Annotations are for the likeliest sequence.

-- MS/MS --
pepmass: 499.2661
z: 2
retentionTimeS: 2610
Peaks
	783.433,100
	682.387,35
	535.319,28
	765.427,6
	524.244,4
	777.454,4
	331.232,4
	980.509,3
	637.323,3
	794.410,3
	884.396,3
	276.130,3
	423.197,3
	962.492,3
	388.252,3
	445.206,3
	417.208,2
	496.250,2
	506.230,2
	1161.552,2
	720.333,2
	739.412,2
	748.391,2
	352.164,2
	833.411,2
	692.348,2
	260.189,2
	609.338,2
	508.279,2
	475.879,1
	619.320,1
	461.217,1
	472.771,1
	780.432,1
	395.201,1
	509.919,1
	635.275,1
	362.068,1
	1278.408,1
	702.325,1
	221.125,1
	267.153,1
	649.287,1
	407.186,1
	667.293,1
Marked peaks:
m/z 331.232: y3
m/z 388.252: y4
m/z 535.319: y5
m/z 682.387: y6
m/z 783.433: y7
m/z 765.427: y7-H2O
m/z 445.206: b4-H2O
m/z 649.287: b6-H2O
m/z 720.333: b7-H2O
m/z 833.411: b8-H2O
m/z 276.130: int. FGA
m/z 352.164: int. FFG
m/z 423.197: int. FFGA
Hits:
1. DVTFFGALK (firm)
Modified residues: none | Chemical formula: C48H72N10O13 | Error: -10.4 ppm | Bond coverage: 5 of 8 | Protein: Tumor necrosis factor ligand superfamily member 13B (TNFSF13B, Q9Y275) | Stretches of unproven order: D1-V2, A7-K9

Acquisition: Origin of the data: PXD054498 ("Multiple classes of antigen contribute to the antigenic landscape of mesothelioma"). Taxonomy: Homo sapiens. Recorded for this sample: material: pleural effusion cells; clinical group: epithelioid malignant pleural mesothelioma; extract: HLA class I peptides (W6/32 immunoprecipitation). There was no protease digestion in this experiment. The experiment used Bruker Daltonics timsTOF series as its mass spectrometer.